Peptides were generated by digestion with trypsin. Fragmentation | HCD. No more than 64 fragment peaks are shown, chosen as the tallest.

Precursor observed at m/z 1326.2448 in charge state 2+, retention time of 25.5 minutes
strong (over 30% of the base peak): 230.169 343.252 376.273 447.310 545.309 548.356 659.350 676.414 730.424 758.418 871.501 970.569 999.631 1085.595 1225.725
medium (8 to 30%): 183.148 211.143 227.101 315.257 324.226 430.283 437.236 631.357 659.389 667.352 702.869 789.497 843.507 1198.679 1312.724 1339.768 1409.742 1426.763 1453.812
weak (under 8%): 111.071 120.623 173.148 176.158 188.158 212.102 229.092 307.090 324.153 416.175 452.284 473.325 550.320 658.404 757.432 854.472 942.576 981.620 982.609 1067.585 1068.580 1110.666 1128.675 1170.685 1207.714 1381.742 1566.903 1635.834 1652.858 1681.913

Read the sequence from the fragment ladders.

Precursor neutral mass is 2650.475 Da (m/z 1326.2448, charge state 2+).

In the y series, reading runs from the C-terminus and begins at water plus a proton (19.018):
y1 376.273: +357.255 = K(+229.16)
y2 447.310: +71.037 = A
y3 548.356: +101.046 = T
y4 676.414: +128.058 = Q
y5 789.497: +113.083 = L/I
y7 999.631: +210.134 = a mass that would fit L/I + P
y8 1128.675: +129.044 = E
y9 1225.725: +97.050 = P
y10 1339.768: +114.043 = N
y11 1453.812: +114.044 = N
y12 1566.903: +113.091 = L/I
y13 1681.913: +115.010 = D
From the end of the y ladder to the whole peptide (MH+): 969.57 = residues left unassigned

The b ladder begins at 1.007 (a proton) and is read from the N-terminus:
b1 343.252: +342.245 = L/I with the terminal +229.16
b2 430.283: +87.031 = S
b3 545.309: +115.026 = D
b4 659.350: +114.041 = N
b5 758.418: +99.068 = V
b6 871.501: +113.083 = L/I
b7 970.569: +99.068 = V
b8 1085.595: +115.026 = D
b9 1198.679: +113.084 = L/I
b10 1312.724: +114.045 = N
b11 1426.763: +114.039 = N
b13 1652.858: +226.095 = a mass that would fit E + P

Partial sequence: (tmt)-LSDNVLVDLNNPE(210.134 Da)LQTAK(tmt). Mass does not tell L from I, so L stands for either.

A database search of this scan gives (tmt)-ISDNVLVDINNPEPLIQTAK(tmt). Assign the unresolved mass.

210.134 = PL (calculated 210.137)
Total: 2650.495 Da calculated, 2650.475 Da from the precursor.

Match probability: 99%
Fragment assignments: 376.273 y1, 447.310 y2, 548.356 y3, 676.414 y4, 789.497 y5, 999.631 y7, 1128.675 y8, 1225.725 y9, 1339.768 y10, 1453.812 y11, 1566.903 y12, 1681.913 y13, 343.252 b1, 430.283 b2, 545.309 b3, 659.350 b4, 758.418 b5, 871.501 b6, 970.569 b7, 1085.595 b8, 1198.679 b9, 1312.724 b10, 1426.763 b11, 1652.858 b13, 658.404 y4-H2O, 659.389 y4-NH3, 981.620 y7-H2O, 982.609 y7-NH3, 1110.666 y8-H2O, 1207.714 y9-H2O, 854.472 b6-NH3, 1067.585 b8-H2O, 1409.742 b11-NH3, 1635.834 b13-NH3, 315.257 a1, 631.357 a4, 730.424 a5, 843.507 a6, 942.576 a7, 1170.685 a9, 183.148 internal PL-CO, 211.143 internal PL, 212.102 internal NP, 227.101 internal PE, 229.092 internal NN, 324.153 internal PEP, 324.226 internal PLI, 416.175 internal SDNV, 437.236 internal PEPL, 452.284 internal PLIQ, 550.320 internal PEPLI, 230.169 intact tag